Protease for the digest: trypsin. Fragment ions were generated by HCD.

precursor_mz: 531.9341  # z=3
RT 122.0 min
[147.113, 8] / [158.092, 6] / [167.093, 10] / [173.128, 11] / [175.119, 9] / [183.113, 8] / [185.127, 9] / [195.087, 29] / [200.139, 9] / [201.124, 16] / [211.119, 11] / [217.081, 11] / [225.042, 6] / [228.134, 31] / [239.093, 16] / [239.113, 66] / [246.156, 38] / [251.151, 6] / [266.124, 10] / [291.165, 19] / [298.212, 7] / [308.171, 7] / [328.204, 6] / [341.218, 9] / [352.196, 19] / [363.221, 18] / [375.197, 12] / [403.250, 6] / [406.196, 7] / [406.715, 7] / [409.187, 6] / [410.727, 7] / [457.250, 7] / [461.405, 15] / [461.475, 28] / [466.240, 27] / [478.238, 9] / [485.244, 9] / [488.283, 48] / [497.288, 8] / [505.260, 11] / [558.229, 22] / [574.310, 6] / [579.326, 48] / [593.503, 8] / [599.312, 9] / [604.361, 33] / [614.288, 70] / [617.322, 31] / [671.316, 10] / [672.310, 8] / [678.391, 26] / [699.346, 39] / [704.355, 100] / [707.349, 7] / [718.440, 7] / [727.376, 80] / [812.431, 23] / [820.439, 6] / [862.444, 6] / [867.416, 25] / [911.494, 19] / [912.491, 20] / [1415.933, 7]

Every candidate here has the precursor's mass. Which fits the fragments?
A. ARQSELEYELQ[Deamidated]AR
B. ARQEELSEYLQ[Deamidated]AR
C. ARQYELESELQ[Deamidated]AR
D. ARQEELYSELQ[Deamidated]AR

The answer is ARQEELYSELQ[Deamidated]AR, option D. Matched b and y fragment ions: 5 for A, 8 for B, 6 for C and 10 for D.

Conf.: 0.99
Fragment ions: y1 = 175.119, y2 = 246.156, y3 = 375.197, y4 = 488.283, y5 = 617.322, y6 = 704.355, y7 = 867.416, b4 = 485.244, b5 = 614.288, b6 = 727.376, y1-NH3 = 158.092, y5-H2O = 599.312, b2-NH3 = 211.119, a3 = 328.204, a4 = 457.250, internal ELY = 406.196